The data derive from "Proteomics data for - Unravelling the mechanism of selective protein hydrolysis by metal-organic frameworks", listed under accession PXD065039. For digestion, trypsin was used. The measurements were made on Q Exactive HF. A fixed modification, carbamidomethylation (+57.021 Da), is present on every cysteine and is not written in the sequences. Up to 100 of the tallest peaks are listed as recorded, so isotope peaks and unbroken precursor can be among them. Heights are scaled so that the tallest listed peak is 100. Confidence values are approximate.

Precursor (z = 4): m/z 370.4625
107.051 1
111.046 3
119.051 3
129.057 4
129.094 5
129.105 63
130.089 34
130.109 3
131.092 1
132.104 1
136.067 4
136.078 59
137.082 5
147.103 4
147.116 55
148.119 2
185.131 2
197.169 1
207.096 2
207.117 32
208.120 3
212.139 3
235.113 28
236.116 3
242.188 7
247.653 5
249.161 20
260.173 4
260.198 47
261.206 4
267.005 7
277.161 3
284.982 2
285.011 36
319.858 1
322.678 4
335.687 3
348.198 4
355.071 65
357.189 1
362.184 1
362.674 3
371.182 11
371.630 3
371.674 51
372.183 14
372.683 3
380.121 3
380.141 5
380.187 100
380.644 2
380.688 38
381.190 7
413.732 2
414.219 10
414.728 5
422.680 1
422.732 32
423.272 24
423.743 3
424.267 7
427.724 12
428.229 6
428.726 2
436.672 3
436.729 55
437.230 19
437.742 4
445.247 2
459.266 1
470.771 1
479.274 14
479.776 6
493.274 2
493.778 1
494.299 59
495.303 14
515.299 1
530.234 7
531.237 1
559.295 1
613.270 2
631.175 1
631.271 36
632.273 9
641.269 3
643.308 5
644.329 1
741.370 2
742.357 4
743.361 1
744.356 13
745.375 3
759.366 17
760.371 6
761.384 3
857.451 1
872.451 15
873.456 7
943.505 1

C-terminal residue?
Residue: lysine (K).

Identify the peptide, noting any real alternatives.
#1 KTEREDLIAYLK (high, 99%)

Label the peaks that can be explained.
380.187  b6(2+)
494.299  y4
136.078  Y immonium
436.729  b7(2+)
147.116  y1
260.198  y2
380.688  b6(2+) isotope
130.089  y1-NH3
437.230  b7(2+) isotope
759.366  b6
872.451  b7
495.303  y4 isotope
427.724  b7-H2O(2+)
242.188  y2-H2O
873.456  b7 isotope
381.190  b6(2+) 2nd isotope
428.229  b7-H2O(2+) isotope
760.371  b6 isotope
137.082  Y immonium isotope
247.653  y4(2+)
212.139  b2-H2O
185.131  internal-IA
493.274  b8(2+)
148.119  y1 isotope
493.778  b8(2+) isotope
515.299  b4
131.092  y1-NH3 isotope